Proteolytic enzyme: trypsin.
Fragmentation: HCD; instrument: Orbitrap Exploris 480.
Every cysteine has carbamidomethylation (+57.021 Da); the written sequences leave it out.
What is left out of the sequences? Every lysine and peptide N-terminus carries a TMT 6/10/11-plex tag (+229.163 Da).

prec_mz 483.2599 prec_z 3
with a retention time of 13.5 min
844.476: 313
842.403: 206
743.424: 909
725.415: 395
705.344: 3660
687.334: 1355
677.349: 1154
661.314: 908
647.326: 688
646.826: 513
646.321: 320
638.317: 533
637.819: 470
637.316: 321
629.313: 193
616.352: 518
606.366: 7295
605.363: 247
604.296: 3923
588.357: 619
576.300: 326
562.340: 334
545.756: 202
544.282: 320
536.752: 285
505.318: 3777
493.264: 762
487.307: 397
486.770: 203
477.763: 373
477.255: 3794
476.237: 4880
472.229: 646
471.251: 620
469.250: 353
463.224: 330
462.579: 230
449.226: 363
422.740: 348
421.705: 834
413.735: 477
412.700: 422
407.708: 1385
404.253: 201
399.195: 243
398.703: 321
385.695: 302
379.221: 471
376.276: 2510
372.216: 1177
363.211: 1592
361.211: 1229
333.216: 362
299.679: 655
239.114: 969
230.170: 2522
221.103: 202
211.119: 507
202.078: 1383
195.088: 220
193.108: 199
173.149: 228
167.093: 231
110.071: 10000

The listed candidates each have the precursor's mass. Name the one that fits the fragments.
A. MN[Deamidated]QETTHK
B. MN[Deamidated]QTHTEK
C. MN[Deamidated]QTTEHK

Option B, MN[Deamidated]QTHTEK. Matched b and y ions: 9 for A, 17 for B and 12 for C.

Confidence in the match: very high
Interpreted peaks:
| m/z | ion |
|---|---|
| 110.07 | imm. H |
| 606.37 | y3 |
| 476.24 | b2 |
| 604.30 | b3 |
| 477.26 | precursor-H2O+++ |
| 505.32 | y2 |
| 705.34 | b4 |
| 230.17 | cleaved tag |
| 376.28 | y1 |
| 363.21 | y4-H2O++ |
| 687.33 | b4-H2O |
| 361.21 | b1 |
| 372.22 | y4++ |
| 677.35 | a4 |
| 239.11 | int. TH |
| 743.42 | y4 |
| 421.71 | b5++ |
| 472.23 | b6++ |
| 588.36 | y3-H2O |
| 211.12 | int. TH-CO |
| 413.74 | y5-H2O++ |
| 412.70 | b5-H2O++ |
| 487.31 | y2-H2O |
| 725.42 | y4-H2O |
| 477.76 | y6-H2O++ |
| 333.22 | a1 |
| 422.74 | y5++ |
| 463.22 | b6-H2O++ |
| 576.30 | a3 |
| 544.28 | y7++ |
| 844.48 | y5 |
| 536.75 | b7++ |
| 842.40 | b5 |
| 486.77 | y6++ |
| 221.10 | int. TH-H2O |